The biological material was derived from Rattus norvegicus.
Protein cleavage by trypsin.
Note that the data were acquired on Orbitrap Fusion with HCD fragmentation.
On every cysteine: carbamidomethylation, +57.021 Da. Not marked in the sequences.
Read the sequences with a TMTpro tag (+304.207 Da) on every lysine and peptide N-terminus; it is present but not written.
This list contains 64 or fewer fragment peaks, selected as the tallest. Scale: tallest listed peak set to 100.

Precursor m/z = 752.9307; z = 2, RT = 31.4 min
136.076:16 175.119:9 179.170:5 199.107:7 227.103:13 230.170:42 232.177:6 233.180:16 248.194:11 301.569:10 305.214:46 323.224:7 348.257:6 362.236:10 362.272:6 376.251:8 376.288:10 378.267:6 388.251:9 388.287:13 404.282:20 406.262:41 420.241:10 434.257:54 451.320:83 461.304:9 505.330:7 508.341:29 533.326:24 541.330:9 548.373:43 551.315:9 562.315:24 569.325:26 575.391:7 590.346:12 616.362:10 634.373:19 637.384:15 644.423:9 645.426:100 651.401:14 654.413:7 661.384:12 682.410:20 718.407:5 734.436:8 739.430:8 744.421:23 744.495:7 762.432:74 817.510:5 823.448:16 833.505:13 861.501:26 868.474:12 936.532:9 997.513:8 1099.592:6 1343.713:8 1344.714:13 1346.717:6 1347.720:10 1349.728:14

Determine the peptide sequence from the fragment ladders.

The neutral mass calculated from the precursor m/z 752.9307 and charge 2+ is 1503.847 Da.

y ions in order from the C-terminus, measured from water plus a proton (19.018):
y1 451.320: +432.302 = K(+304.21)
y2 508.341: +57.021 = G
y3 637.384: +129.043 = E
y(n) 823.448: +186.064 = a gap that could be W, or A + D, or E + G
y(n) 936.532: +113.084 = L/I
y(n) 1099.592: +163.060 = Y
Delta mass, final y ion to intact peptide (MH+): 405.26 = T with the terminal +304.21

b ladder, starting at 1.007 for a proton, read from the N-terminus:
b1 406.262: +405.255 = T with the terminal +304.21
b2 569.325: +163.063 = Y
b3 682.410: +113.085 = L/I
b4 739.430: +57.020 = G
b5 868.474: +129.044 = E
b6 997.513: +129.039 = E
Step from the last b ion to MH+ less water: 489.33 = a gap that could be G + K(+304.21)

Peptide match TYLGEEGK; calc. mass 1503.843 Da. Telling L from I takes more than these masses.

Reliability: 99%
What each peak is: immonium Y at 136.076; tag ion at 305.214; a1 at 378.267; b1 at 406.262; y1 at 451.320; y2 at 508.341; a2 at 541.330; b2-18 at 551.315; b2 at 569.325; y3 at 637.384; a3 at 654.413; b3 at 682.410; b4 at 739.430; parent-17^2 at 744.421; y5 at 823.448; b5 at 868.474; y6 at 936.532; b6 at 997.513; y7 at 1099.592